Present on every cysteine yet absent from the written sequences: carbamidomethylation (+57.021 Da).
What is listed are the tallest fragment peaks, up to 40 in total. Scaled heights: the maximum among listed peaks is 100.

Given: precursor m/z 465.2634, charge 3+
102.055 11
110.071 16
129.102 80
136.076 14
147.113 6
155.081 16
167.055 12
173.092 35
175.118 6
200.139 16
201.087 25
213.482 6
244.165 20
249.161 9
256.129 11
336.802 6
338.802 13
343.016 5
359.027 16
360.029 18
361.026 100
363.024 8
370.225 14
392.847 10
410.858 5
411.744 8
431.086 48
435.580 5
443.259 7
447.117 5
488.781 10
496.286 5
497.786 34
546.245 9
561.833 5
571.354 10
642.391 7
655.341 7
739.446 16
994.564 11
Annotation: E immonium (102.055) | y1-H2O+ (129.102) | y1+ (147.113) | a2+ (173.092) | b2+ (201.087) | y2+ (244.165) | internal PGT (256.129) | y7++ (370.225) | y8-H2O++ (411.744) | y4+ (443.259) | y10-H2O++ (488.781) | internal PAKAQ (496.286) | y10++ (497.786) | y11++ (561.833) | y5+ (571.354) | y6+ (642.391) | b7+ (655.341) | y7+ (739.446) | y10+ (994.564)
ID: AEAKPGTPAKAQPK, 0.99
PTMs: none; Elemental formula: C61H104N18O19; Theoretical neutral mass: 1392.7725 Da; Bond coverage: 9 of 13; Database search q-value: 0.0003; Taxon: Mus musculus; Order not shown by the fragments: A1-E2, P5-T7, A11-Q12

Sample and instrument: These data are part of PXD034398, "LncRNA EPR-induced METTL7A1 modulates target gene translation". organism=Mus musculus. enzyme=trypsin. The instrument was Q Exactive.